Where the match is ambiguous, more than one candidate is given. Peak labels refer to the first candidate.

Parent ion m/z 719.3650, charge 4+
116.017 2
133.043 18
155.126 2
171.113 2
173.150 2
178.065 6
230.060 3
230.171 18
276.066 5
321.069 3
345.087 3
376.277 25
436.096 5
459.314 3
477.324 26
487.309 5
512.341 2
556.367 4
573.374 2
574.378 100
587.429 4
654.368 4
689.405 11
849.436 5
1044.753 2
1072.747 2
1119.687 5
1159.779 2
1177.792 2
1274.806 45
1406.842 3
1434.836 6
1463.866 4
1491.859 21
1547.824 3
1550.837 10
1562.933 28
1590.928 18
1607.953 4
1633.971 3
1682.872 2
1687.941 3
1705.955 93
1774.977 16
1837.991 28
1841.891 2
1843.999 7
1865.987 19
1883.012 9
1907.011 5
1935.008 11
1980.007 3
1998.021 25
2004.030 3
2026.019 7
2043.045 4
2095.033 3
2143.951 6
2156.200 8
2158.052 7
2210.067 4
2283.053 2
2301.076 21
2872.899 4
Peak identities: [(574.378, "y3+"), (1705.955, "b9+"), (1274.806, "b5+"), (1562.933, "a8+"), (1837.991, "a10+"), (477.324, "y2+"), (1998.021, "a11+"), (376.277, "y1+"), (1491.859, "b7+"), (2301.076, "b13+"), (1865.987, "b10+"), (1590.928, "b8+"), (230.171, "cleaved tag"), (133.043, "imm(C(cam))"), (689.405, "y4+"), (2026.019, "b11+"), (1434.836, "b6+"), (849.436, "y5+"), (436.096, "DC[+57.0215]C[+57.0215] internal"), (276.066, "DC[+57.0215] internal"), (1463.866, "a7+"), (556.367, "y3-H2O+"), (587.429, "b1+"), (321.069, "C[+57.0215]C[+57.0215] internal"), (1687.941, "b9-H2O+"), (1406.842, "a6+"), (459.314, "y2-H2O+"), (1159.779, "b4+"), (2283.053, "b13-H2O+"), (1072.747, "b3+"), (1044.753, "a3+")]
Likeliest peptide: [+229.1629]-K[+229.1629]QK[+229.1629]SDC[+57.0215]GVDC[+57.0215]C[+57.0215]C[+57.0215]DPTK[+229.1629] (confident)
Mods: a TMT 6/10/11-plex tag on the N-terminus, a TMT 6/10/11-plex tag on K1, a TMT 6/10/11-plex tag on K3, carbamidomethylation on C6, carbamidomethylation on C10, carbamidomethylation on C11, carbamidomethylation on C12 and a TMT 6/10/11-plex tag on K16
Chemical formula: C106[13C]16H204N28[15N]4O38S4
Monoisotopic mass: 2873.4315 Da
Mass error: -0.2 ppm
Share of listed intensity explained: 78%
Bond coverage: 14 of 15
Protein match: Chromosome-associated kinesin KIF4A (KIF4A, O95239)
Position in protein: 1101-1116
Order taken from the database: Q2-K3

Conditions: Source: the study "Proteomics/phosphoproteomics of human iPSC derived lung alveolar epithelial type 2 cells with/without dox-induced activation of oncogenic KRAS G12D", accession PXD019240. The specimen is from Homo sapiens. Experimental condition: strain: iPSC line with NKX2-1 GFP and SFTPC tdTomato reporters; material: iPSC-derived alveolar epithelial type 2 cells; genotype: doxycycline-inducible KRAS G12D in AAVS1; extract: whole proteome; tmt mix: doxycycline vs vehicle. The digestion used trypsin. The peptides were measured on Q Exactive HF-X. The software merged each recognised isotope cluster into one peak at charge 1.